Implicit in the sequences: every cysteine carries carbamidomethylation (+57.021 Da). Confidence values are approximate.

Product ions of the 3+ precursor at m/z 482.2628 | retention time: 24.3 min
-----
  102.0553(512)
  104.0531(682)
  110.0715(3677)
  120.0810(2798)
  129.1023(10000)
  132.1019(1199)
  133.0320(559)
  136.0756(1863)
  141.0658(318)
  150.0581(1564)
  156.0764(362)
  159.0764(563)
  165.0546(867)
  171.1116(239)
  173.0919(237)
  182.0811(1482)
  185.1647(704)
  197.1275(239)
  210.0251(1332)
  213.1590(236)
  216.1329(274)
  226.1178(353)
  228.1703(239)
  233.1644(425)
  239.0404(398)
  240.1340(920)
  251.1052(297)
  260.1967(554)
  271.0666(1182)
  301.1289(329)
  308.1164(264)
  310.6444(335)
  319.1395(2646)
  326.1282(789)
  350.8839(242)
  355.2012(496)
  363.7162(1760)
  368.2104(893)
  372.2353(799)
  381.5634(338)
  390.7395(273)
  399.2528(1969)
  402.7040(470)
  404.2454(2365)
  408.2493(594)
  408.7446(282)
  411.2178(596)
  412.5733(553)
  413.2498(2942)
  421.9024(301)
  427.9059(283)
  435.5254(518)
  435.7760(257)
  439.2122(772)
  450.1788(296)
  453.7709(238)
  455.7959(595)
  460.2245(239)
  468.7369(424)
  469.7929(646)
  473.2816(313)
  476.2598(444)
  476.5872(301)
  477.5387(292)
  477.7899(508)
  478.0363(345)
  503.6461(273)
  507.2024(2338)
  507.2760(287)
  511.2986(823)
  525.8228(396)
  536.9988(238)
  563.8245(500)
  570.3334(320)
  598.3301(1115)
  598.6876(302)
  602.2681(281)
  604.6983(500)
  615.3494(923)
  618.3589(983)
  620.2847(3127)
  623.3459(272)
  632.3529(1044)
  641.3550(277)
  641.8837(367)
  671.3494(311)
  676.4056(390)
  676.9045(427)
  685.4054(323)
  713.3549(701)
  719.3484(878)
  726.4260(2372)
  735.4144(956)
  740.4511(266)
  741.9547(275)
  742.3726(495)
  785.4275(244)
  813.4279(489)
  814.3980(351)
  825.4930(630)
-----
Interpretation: SKRPEKVIGMHY (99%)
Chemical formula: C64H105N19O17S
Precursor mass error: +0.6 ppm
Explained intensity: 44%
Bonds covered: 9 of 11
Source protein: Trifunctional enzyme subunit alpha, mitochondrial (HADHA, P40939)
Protein's organism: Homo sapiens
Neutral mass: 1443.767 Da
Peptide ends: one end was not made by the enzyme
Stretches of unproven order: S1-K2, P4-E5
Fragment matches:
  182.0811 y_1
  319.1395 y_2
  450.1788 y_3
  507.2024 y_4
  620.2847 y_5
  310.6444 y_5++
  719.3484 y_6
  216.1329 b_2
  372.2353 b_3
  598.3301 b_5
  726.4260 b_6
  363.7162 b_6++
  825.4930 b_7
  413.2498 b_7++
  469.7929 b_8++
  563.8245 b_10++
  632.3529 b_11++
  301.1289 y_2-H2O
  355.2012 b_6-NH3++
  404.2454 b_7-H2O++
  623.3459 b_11-H2O++
  570.3334 a_5
  476.2598 parent-H2O+++
  476.5872 parent-NH3+++
  326.1282 internal-GMH
  439.2122 internal-IGMH
  511.2986 internal-KRPE
  102.0553 Imm-E
  104.0531 Imm-M
  110.0715 Imm-H
  136.0756 Imm-Y

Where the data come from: Sample from Homo sapiens. Sample details: material: prefrontal cortex, sarkosyl-insoluble filament extract; clinical group: FTLD-TDP type C; extract: sarkosyl-insoluble, chymotrypsin digest; fraction: 1. Digestion enzyme: chymotrypsin. Which instrument and fragmentation? Q Exactive Plus and HCD.